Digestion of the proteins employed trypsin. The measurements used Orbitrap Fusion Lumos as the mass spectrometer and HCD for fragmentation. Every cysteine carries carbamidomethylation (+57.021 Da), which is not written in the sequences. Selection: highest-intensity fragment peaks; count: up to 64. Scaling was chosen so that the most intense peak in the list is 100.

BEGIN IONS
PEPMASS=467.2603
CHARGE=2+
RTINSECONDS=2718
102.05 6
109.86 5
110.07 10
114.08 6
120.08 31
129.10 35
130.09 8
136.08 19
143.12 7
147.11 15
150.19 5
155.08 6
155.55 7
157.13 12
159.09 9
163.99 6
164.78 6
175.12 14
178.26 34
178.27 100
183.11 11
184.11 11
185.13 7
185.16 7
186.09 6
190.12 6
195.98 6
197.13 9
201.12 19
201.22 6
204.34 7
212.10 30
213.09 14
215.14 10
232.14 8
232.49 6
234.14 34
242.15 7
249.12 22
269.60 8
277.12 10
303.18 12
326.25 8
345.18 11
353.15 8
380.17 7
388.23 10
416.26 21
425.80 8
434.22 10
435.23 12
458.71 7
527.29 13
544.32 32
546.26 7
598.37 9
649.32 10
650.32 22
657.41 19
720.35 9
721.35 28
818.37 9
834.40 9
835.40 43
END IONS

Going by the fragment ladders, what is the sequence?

Precursor neutral mass is 932.506 Da (m/z 467.2603, charge state 2+).

Start at 19.018 (water plus a proton) and follow the y series from the C-terminus:
y1 175.12: +156.10 = R
y2 232.14: +57.02 = G
y3 303.18: +71.04 = A
y4 416.26: +113.08 = L/I
y5 544.32: +128.06 = Q
y6 657.41: +113.09 = L/I
Mass difference, last y ion to MH+: 276.10 = perhaps E + F (order unknown)

Partial sequence: <276.10>LQLAGR. Mass does not tell L from I, so L stands for either.

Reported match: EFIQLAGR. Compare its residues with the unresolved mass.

The gap of 276.10 is EF, calculated 276.111.
Whole peptide: calculated 932.508 Da, measured 932.506.

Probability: 0.99
Ions assigned: {"175.12": "y1", "232.14": "y2", "303.18": "y3", "416.26": "y4", "544.32": "y5", "657.41": "y6", "277.12": "b2", "527.29": "y5-NH3", "102.05": "a1", "249.12": "a2", "242.15": "LAG internal", "120.08": "imm F"}